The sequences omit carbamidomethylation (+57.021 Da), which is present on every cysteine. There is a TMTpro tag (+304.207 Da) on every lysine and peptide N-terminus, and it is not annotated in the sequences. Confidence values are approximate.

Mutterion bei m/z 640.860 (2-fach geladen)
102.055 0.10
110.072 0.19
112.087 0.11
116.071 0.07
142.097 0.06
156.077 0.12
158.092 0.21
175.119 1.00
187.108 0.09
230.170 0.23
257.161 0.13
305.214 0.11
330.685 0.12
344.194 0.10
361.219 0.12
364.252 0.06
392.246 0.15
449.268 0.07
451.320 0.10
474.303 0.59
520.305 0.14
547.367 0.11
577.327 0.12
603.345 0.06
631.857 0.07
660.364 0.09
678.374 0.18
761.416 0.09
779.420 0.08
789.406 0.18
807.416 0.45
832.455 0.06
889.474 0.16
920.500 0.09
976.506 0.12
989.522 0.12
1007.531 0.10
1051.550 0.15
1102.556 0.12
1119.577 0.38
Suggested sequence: SGAGTELSVR, high
PTMs: only the fixed ones
Calculated mass: 1279.7057 Da
Cleavages seen: 9 of 9
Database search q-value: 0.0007
Residues the ladder does not order: none
Ion assignments:
175.119,y1
361.219,y3
474.303,y4
603.345,y5
761.416,y7
832.455,y8
889.474,y9
392.246,b1
449.268,b2
520.305,b3
577.327,b4
678.374,b5
807.416,b6
920.500,b7
1007.531,b8
158.092,y1-NH3
257.161,y2-NH3
344.194,y3-NH3
660.364,b5-H2O
789.406,b6-H2O
989.522,b8-H2O
364.252,a1
779.420,a6
631.857,prec-H2O++
187.108,internal SV
102.055,immonium E
112.087,immonium R-NH3
305.214,cleaved tag

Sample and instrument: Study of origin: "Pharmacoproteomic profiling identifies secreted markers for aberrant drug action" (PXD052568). Species: Homo sapiens. The study profiled the effects of 46 drugs and 8 tool compounds with different levels of liver-injury concern on the secretome of HepaRG hepatocyte-like cells, using TMT-based proteomics. Intracellular thermal proteome profiling was used to link dysregulated mechanisms to extracellular markers. Conditions of this sample: strain: HepaRG. The proteins underwent trypsin digestion.